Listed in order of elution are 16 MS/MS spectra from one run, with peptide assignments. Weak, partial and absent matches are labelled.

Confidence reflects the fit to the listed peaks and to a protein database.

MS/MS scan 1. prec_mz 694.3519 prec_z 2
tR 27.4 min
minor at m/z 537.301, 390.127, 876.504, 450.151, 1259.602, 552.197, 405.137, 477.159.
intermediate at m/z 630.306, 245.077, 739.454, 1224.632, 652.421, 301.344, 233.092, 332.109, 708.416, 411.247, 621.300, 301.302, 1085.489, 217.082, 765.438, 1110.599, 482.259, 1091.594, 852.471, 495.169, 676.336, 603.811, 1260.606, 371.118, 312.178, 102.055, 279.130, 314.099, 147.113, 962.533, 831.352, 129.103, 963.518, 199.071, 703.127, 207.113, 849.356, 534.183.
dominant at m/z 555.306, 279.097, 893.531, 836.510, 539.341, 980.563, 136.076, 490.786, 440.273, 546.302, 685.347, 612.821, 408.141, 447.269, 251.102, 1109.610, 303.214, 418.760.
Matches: {"YDESGPSIVHRK": "high, 99%"}
Peak assignments:
y1: 147.113
y2: 303.214
y3: 440.273
y4: 539.341
y5: 652.421
y6: 739.454
y7: 836.510
y7^2+: 418.760
y8: 893.531
y8^2+: 447.269
y9: 980.563
y9^2+: 490.786
y10: 1109.610
y10^2+: 555.306
y11: 1224.632
y11^2+: 612.821
b2: 279.097
b3: 408.141
b4: 495.169
b5: 552.197
b8: 849.356
b10: 1085.489
b11^2+: 621.300
y1-H2O: 129.103
y8-NH3: 876.504
y10-H2O: 1091.594
y10-H2O^2+: 546.302
y11-H2O^2+: 603.811
b3-H2O: 390.127
b4-H2O: 477.159
b5-H2O: 534.183
b8-H2O: 831.352
a2: 251.102
precursor-H2O^2+: 685.347
internal ES-H2O: 199.071
internal ES: 217.082
internal DE: 245.077
internal DES-H2O: 314.099
internal DES: 332.109
Imm-E: 102.055
Imm-Y: 136.076

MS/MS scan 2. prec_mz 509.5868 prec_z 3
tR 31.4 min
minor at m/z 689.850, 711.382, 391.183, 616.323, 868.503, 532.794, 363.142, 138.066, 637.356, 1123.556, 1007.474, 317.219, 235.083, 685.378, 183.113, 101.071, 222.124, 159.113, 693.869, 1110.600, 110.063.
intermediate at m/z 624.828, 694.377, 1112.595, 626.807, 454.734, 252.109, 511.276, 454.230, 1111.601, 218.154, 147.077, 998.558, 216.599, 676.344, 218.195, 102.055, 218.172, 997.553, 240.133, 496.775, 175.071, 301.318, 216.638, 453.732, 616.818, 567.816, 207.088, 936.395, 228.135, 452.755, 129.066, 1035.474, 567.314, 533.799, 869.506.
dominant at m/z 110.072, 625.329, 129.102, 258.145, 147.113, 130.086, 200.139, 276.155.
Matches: {"SSVCQNGRDYVVAK at M+1": "high, 99%"}
Peak assignments:
y1: 147.113
y3: 317.219
y3^2+: 159.113
y6: 694.377
y9^2+: 511.276
y11^2+: 626.807
y12^2+: 676.344
b2: 175.071
y1-H2O: 129.102
y1-NH3: 130.086
y2-H2O: 200.139
a2: 147.077
Imm-Q: 101.071

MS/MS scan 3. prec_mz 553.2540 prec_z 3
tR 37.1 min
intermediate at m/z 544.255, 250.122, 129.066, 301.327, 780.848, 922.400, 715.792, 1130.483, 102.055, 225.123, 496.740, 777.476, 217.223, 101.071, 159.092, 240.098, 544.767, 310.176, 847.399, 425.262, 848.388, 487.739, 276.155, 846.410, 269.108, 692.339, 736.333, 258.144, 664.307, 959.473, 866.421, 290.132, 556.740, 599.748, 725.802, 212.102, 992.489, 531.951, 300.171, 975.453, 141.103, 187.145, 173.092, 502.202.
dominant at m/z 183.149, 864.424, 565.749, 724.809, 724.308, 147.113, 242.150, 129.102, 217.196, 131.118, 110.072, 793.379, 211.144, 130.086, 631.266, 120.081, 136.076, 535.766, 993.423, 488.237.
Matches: {"PIWMHAEEREECK": "high, 99%"}
Peak assignments:
y1: 147.113
y2: 250.122
y5: 664.307
y7: 922.400
y8: 993.423
y9: 1130.483
y9^2+: 565.749
y10^2+: 631.266
y11^2+: 724.308
y12^2+: 780.848
b2: 211.144
y1-H2O: 129.102
y1-NH3: 130.086
y9-H2O^2+: 556.740
y11-NH3^2+: 715.792
b7-H2O: 847.399
a2: 183.149
Imm-E: 102.055
Imm-H: 110.072
Imm-W: 159.092
y11^2+ isotope: 724.809

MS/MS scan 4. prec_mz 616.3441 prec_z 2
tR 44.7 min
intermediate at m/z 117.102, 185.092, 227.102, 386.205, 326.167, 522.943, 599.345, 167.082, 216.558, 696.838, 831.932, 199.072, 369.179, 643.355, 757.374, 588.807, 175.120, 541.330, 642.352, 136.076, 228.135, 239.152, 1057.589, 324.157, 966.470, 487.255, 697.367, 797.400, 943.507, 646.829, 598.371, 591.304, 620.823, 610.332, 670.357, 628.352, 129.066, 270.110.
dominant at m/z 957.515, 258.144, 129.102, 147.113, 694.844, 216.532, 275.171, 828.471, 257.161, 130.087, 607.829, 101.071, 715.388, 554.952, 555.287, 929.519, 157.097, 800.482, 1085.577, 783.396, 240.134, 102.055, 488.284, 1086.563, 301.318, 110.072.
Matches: {"WRVVSSIEQK": "high, 99%"}
Peak assignments:
y1: 147.113
y2: 275.171
b4: 541.330
b5: 628.352
b6: 715.388
b7: 828.471
b8: 957.515
b9: 1085.577
y1-H2O: 129.102
y1-NH3: 130.087
y2-H2O: 257.161
y2-NH3: 258.144
y3-H2O: 386.205
a7: 800.482
a8: 929.519
precursor-NH3^2+: 607.829
Imm-Q: 101.071
Imm-E: 102.055

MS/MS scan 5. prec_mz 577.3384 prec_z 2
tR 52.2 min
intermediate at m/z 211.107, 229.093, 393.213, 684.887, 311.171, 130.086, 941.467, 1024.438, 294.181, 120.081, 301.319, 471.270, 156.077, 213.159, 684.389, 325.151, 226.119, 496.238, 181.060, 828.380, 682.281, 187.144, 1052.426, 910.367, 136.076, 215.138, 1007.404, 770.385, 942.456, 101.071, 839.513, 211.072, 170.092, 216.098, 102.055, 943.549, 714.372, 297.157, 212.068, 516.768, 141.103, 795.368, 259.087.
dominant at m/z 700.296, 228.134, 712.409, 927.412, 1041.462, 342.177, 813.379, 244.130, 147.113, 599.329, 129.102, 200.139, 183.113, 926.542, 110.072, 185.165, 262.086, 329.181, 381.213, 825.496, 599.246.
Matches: {"LNTLLQRAPQ": "high, 99%"}
Peak assignments:
y2: 244.130
y4: 471.270
y5: 599.329
y6: 712.409
y7: 825.496
y8: 926.542
b2: 228.134
b3: 329.181
b7: 839.513
y2-H2O: 226.119
y3-H2O: 297.157
b2-NH3: 211.107
b3-H2O: 311.171
a2: 200.139
Imm-Q: 101.071

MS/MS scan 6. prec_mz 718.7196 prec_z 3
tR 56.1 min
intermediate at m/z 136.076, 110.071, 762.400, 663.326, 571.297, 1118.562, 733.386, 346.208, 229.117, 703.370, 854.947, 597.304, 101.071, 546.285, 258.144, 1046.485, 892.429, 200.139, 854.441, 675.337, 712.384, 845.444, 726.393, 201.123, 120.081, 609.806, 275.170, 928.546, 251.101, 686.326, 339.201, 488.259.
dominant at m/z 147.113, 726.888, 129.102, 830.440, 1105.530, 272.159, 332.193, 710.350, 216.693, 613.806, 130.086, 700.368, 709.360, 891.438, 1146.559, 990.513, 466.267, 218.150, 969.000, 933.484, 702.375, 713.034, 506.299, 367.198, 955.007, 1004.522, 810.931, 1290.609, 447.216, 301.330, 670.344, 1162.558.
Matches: {"LWRDGRGAAQN[Deamidated]IIPASTGAAK": "fairly high, 90%", "LWRDGRGAAQ[Deamidated]NIIPASTGAAK": "very low, 5%"}
Too few site-determining ions to place the modification firmly.
Peak assignments for the first candidate:
y1: 147.113
y2: 218.150
y4: 346.208
y8: 702.375
y10: 928.546
b4: 571.297
b11^2+: 613.806
b12^2+: 670.344
b13^2+: 726.888
b15^2+: 810.931
b16^2+: 854.441
b18^2+: 933.484
b19^2+: 969.000
b20^2+: 1004.522
y1-H2O: 129.102
y1-NH3: 130.086
y2-H2O: 200.139
y2-NH3: 201.123
y3-NH3: 272.159
b16-H2O^2+: 845.444
precursor-NH3^3+: 713.034
Imm-Q: 101.071
b16^2+ isotope: 854.947

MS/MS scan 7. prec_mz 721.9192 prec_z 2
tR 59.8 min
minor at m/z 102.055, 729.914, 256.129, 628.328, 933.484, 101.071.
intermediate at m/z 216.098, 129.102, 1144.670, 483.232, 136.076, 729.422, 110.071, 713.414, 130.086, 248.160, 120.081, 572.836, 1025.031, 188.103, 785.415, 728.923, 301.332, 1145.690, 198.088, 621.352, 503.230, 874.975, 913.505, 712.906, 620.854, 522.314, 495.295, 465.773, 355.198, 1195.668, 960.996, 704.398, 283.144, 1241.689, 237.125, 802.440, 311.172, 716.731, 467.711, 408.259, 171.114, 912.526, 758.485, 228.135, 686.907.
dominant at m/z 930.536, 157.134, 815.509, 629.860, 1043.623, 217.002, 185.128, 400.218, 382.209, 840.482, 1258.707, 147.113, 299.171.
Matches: {"AINTLN[Deamidated]GLRLQTK": "high, 99%"}
Peak assignments:
y1: 147.113
y2: 248.160
y6: 758.485
y7: 815.509
y7^2+: 408.259
y8: 930.536
y8^2+: 465.773
y9: 1043.623
y9^2+: 522.314
y10: 1144.670
y10^2+: 572.836
y11: 1258.707
y11^2+: 629.860
b2: 185.128
b3: 299.171
b4: 400.218
b6: 628.328
b11: 1195.668
y1-H2O: 129.102
y1-NH3: 130.086
y8-H2O: 912.526
y8-NH3: 913.505
y11-NH3: 1241.689
y11-H2O^2+: 620.854
y11-NH3^2+: 621.352
b4-H2O: 382.209
b5-H2O: 495.295
a2: 157.134
precursor-H2O^2+: 712.906
precursor-NH3^2+: 713.414
internal GL: 171.114
internal NT-CO: 188.103
internal NT-H2O: 198.088
internal NT: 216.098
internal IN: 228.135
Imm-Q: 101.071

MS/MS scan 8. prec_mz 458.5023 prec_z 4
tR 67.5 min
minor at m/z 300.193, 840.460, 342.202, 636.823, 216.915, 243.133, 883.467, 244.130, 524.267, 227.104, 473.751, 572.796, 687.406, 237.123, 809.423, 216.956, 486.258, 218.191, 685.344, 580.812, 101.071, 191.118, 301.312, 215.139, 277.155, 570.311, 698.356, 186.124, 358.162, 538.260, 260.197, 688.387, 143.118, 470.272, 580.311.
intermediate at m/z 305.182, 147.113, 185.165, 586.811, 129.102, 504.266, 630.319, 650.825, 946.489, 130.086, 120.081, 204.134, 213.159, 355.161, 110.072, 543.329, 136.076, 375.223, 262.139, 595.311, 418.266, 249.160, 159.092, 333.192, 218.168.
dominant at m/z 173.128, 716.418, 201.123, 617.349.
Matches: {"TYRQLFHPEQLITGK": "high, 99%"}
Peak assignments:
y1: 147.113
y2: 204.134
y3: 305.182
y4: 418.266
b6: 809.423
b7: 946.489
b7^2+: 473.751
b10^2+: 650.825
y1-H2O: 129.102
y1-NH3: 130.086
y2-H2O: 186.124
y4-NH3^2+: 201.123
b11-H2O^2+: 698.356
a2: 237.123
internal PEQ: 355.161
Imm-Q: 101.071
Imm-H: 110.072
Imm-F: 120.081
Imm-Y: 136.076

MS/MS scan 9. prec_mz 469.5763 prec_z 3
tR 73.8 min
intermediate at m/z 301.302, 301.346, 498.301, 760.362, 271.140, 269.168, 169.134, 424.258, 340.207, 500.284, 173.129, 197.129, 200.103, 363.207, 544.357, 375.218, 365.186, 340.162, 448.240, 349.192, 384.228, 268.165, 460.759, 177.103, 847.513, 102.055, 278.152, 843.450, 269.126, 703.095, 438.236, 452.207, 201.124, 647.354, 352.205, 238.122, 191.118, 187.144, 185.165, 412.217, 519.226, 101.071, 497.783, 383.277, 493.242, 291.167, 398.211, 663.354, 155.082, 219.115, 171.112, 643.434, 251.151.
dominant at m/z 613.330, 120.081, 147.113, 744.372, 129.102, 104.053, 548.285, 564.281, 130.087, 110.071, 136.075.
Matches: {"RLIDDMVAQAM[Oxidation]K": "fairly high, 90%", "RLIDDM[Oxidation]VAQAMK": "very low, 10%"}
Too few site-determining ions to place the modification firmly.
Peak assignments for the first candidate:
y1: 147.113
y3: 365.186
y4: 493.242
y5: 564.281
y6: 663.354
b3: 383.277
b4: 498.301
b5: 613.330
b6: 744.372
y1-H2O: 129.102
y1-NH3: 130.087
y5-CH4SO: 500.284
b10-H2O^2+: 548.285
precursor-CH4SO^3+: 448.240
internal AQA: 271.140
Imm-Q: 101.071
Imm-M: 104.053

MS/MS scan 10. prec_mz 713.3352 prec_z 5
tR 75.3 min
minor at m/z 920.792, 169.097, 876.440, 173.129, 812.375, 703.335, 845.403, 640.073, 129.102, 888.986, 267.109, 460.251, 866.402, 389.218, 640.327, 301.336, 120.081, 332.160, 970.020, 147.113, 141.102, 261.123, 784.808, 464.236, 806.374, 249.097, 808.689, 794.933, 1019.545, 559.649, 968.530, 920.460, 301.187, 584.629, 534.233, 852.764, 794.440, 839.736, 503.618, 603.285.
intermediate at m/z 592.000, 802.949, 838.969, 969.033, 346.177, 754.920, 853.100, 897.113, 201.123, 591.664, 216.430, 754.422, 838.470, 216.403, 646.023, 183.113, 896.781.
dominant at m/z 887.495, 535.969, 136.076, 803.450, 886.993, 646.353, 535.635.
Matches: {"EHGIDPTGSYHGDSDLQLERINVYYNEAAGNK": "fairly high, 90%"}
Peak assignments:
y1: 147.113
y4: 389.218
y5: 460.251
y7: 703.335
y8: 866.402
b2: 267.109
b15^2+: 784.808
b22^3+: 812.375
b23^3+: 845.403
y1-H2O: 129.102
b2-H2O: 249.097
b5-H2O: 534.233
Imm-Y: 136.076

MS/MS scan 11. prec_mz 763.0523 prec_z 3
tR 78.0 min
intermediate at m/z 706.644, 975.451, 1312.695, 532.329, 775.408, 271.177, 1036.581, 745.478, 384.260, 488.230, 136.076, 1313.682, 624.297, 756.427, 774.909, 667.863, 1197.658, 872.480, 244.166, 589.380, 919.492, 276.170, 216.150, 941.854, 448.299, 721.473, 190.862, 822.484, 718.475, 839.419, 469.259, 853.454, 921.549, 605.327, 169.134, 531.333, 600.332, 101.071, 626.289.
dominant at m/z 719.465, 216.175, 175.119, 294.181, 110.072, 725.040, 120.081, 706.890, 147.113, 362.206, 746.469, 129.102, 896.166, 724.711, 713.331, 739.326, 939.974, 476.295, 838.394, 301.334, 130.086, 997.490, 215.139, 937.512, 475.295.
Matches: {"DPVSRTPALVFEHVN[Deamidated]NTDFK": "fairly high, 85%"}
Peak assignments:
y1: 147.113
y2: 294.181
y5: 624.297
y6: 739.326
y7: 838.394
y8: 975.451
y8^2+: 488.230
y10^2+: 626.289
y19^3+: 724.711
b9: 937.512
b9^2+: 469.259
b10: 1036.581
b12: 1312.695
b14^2+: 774.909
b17^2+: 939.974
b18^2+: 997.490
y1-H2O: 129.102
y1-NH3: 130.086
y2-H2O: 276.170
b9-H2O: 919.492
Imm-H: 110.072
Imm-F: 120.081
y19^3+ isotope: 725.040
b14^2+ isotope: 775.408

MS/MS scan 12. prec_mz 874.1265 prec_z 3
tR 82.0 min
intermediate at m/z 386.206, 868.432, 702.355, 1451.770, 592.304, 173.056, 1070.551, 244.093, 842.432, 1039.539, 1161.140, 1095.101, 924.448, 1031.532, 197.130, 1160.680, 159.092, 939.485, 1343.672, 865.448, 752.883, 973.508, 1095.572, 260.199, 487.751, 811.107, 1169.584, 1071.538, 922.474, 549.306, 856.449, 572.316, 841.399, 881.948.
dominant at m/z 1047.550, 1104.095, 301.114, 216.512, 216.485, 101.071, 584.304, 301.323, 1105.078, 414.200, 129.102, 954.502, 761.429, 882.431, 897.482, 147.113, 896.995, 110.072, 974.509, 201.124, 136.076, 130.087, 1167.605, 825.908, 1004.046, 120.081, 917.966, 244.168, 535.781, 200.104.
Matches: {"GDQILSVN[Deamidated]GVDLRNASHEQAAIALK": "medium, 80%"}
Peak assignments:
y1: 147.113
y2: 260.199
y14^2+: 761.429
y17^2+: 896.995
y18^2+: 954.502
y19^2+: 1004.046
y20^2+: 1047.550
y21^2+: 1104.095
b2: 173.056
b3: 301.114
b4: 414.200
y1-H2O: 129.102
y1-NH3: 130.087
y21-H2O^2+: 1095.101
y21-NH3^2+: 1095.572
a4: 386.206
Imm-Q: 101.071
Imm-H: 110.072

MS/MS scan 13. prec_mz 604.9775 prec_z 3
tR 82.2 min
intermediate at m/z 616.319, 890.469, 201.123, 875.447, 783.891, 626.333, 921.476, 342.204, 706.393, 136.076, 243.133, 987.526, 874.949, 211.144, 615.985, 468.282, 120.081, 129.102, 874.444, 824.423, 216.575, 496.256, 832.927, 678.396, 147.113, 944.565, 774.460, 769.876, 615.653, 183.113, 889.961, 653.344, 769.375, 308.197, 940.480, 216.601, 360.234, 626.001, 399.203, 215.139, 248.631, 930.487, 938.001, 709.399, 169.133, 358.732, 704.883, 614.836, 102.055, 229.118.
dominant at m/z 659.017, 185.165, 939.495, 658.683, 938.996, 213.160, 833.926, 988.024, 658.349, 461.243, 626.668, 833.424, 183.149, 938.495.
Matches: {"DAPPFGPPIPN[Deamidated]GTTFRK": "medium, 75%"}
Peak assignments:
y1: 147.113
y6: 709.399
y7: 824.423
y8: 921.476
y8^2+: 461.243
y11^2+: 614.836
y1-H2O: 129.102
b9-H2O: 874.444
Imm-F: 120.081

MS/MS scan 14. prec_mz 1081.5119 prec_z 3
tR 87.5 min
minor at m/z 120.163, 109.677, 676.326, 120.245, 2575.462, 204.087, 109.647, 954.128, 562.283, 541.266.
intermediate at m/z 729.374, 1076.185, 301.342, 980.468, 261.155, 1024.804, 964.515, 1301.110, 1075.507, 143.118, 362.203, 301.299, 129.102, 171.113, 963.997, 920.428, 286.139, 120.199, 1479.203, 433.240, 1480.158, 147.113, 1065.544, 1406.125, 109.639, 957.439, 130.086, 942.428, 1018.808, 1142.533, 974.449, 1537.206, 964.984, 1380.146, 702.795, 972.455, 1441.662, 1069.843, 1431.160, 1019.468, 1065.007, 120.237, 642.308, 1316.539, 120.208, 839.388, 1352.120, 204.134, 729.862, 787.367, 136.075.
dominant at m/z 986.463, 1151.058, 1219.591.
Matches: {"GIDPTGTYHGDSDLQLDRISVYYNEATGGK": "high, 99%"}
Peak assignments:
y1: 147.113
y2: 204.134
y3: 261.155
y4: 362.203
y5: 433.240
y6: 562.283
y7: 676.326
y8: 839.388
y13^2+: 729.374
y17^2+: 963.997
y21^2+: 1151.058
y22^2+: 1219.591
y23^2+: 1301.110
y25^2+: 1380.146
y27^2+: 1479.203
y27^3+: 986.463
y28^3+: 1024.804
b2: 171.113
b3: 286.139
b6: 541.266
b7: 642.308
b9: 942.428
b13: 1316.539
y1-H2O: 129.102
y1-NH3: 130.086
y21-NH3^2+: 1142.533
b8-H2O: 787.367
b19-NH3^2+: 1019.468
a2: 143.118
precursor-H2O^3+: 1075.507
Imm-Y: 136.075

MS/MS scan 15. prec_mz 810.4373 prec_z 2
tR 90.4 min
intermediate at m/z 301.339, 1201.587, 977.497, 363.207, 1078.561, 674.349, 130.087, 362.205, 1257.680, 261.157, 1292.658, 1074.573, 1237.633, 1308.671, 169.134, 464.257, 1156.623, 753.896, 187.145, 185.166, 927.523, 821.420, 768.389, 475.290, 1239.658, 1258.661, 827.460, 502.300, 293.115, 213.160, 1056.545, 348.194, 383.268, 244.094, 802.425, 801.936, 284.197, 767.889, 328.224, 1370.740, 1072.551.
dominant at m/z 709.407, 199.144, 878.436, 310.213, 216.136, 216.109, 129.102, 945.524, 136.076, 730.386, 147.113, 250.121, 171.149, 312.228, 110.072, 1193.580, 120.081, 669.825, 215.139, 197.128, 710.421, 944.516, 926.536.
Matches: {"LTIVDTVGFGDQINK": "fairly high, 90%"}
Peak assignments:
y1: 147.113
y2: 261.157
y4: 502.300
y6: 674.349
y7: 821.420
y8: 878.436
y9: 977.497
y10: 1078.561
y11: 1193.580
y12: 1292.658
y14^2+: 753.896
b2: 215.139
b3: 328.224
y1-H2O: 129.102
y1-NH3: 130.087
b2-H2O: 197.128
b3-H2O: 310.213
a2: 187.145
precursor-NH3^2+: 801.936
Imm-F: 120.081

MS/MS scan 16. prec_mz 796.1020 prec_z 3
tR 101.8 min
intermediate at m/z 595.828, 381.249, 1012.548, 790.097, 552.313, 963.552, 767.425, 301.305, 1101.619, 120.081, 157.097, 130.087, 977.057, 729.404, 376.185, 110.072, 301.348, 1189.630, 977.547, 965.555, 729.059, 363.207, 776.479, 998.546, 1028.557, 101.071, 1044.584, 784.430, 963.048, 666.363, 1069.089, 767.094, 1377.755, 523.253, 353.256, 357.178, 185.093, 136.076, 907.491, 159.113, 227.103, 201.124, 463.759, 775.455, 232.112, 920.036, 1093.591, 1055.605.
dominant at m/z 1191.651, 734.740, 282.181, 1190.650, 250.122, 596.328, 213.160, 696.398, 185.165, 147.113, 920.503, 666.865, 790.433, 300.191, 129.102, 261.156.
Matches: {"SPNGTIRN[Deamidated]ILGGTVFREPIICK": "medium, 70%"}
Peak assignments:
y1: 147.113
y2: 250.122
y3: 363.207
y17^2+: 965.555
y19^2+: 1044.584
y20^2+: 1101.619
y20^3+: 734.740
y21^3+: 767.094
b2: 185.093
b17^2+: 907.491
b19^2+: 1012.548
b20^2+: 1069.089
y1-H2O: 129.102
y1-NH3: 130.087
y2-H2O: 232.112
a2: 157.097
precursor-H2O^3+: 790.097
precursor-NH3^3+: 790.433
Imm-F: 120.081
y21^3+ isotope: 767.425

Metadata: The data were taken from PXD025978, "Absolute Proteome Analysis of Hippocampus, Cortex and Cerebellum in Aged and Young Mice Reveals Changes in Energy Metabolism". Biological source: Mus musculus. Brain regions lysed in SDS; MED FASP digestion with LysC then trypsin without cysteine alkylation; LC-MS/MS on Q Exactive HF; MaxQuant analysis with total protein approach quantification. Conditions of this sample: strain: C57BL/10J; extract: SDS lysate, MED FASP LysC and trypsin digest. Digestion protease: trypsin. Spectra were recorded on Q Exactive HF using HCD fragmentation.